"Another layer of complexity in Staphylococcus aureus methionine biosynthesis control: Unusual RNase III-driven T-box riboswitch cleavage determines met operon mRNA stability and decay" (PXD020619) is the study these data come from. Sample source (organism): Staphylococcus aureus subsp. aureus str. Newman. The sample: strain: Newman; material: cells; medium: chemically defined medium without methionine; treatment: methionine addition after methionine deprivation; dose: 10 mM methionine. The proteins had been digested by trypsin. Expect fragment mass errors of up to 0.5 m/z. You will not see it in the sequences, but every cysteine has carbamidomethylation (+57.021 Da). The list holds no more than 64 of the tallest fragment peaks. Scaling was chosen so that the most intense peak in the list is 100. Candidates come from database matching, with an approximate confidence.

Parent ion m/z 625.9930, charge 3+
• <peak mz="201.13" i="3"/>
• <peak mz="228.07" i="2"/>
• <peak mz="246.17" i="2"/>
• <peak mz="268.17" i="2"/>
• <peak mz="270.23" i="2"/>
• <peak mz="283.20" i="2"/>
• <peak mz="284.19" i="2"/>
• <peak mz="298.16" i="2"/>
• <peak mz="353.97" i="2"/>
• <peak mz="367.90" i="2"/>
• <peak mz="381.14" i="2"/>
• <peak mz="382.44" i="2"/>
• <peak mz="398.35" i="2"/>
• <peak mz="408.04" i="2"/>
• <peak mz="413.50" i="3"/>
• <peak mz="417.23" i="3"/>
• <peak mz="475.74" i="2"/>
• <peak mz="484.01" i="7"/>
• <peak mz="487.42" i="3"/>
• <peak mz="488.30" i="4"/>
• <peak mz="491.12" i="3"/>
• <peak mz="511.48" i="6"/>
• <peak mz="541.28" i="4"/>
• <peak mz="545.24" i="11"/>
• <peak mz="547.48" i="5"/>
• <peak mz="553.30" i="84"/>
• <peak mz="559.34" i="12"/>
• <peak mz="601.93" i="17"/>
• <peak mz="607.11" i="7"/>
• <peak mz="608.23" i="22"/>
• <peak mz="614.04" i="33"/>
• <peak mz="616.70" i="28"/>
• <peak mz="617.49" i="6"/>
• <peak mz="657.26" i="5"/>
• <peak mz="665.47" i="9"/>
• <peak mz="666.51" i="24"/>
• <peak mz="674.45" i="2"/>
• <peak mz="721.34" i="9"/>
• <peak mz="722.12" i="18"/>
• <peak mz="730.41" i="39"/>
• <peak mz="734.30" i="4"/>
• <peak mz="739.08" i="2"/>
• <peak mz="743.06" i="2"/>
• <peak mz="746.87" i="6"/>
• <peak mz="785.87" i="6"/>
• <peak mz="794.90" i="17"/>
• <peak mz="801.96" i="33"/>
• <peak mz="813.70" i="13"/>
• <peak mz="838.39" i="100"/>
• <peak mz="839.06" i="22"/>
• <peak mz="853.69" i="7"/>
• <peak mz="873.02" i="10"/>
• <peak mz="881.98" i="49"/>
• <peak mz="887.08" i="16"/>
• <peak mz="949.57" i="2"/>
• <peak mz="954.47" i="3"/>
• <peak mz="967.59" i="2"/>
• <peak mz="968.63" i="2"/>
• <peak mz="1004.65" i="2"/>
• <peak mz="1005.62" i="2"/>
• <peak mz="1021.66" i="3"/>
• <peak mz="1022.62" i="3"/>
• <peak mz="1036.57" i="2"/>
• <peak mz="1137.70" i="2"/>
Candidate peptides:
1. LSSEQELNIQHLANGSK[+8.0142]	very high, 99%
Modified residues: a heavy SILAC label on K17
Molecular formula: C72[13C]6H130N22[15N]2O29
Error: -0.3 ppm
Protein match: Putative cysteine ligase BshC (bshC, A6QG77)
Taxon: Staphylococcus aureus
Neutral mass: 1874.957 Da
Fragment assignments: {"y15(2+)": 838.39, "y16(2+)": 881.98, "y13(2+)": 730.41, "y12(2+)": 666.51, "y11(2+)": 601.93, "y14(2+)": 794.90, "y15(3+)": 559.34, "b5 or y10(2+)": 545.24, "y16-H2O(2+)": 873.02, "y13-H2O(2+)": 721.34, "y7": 734.30, "y9(2+)": 488.30, "b4": 417.23, "y13(3+)": 487.42, "b2": 201.13, "b6": 674.45}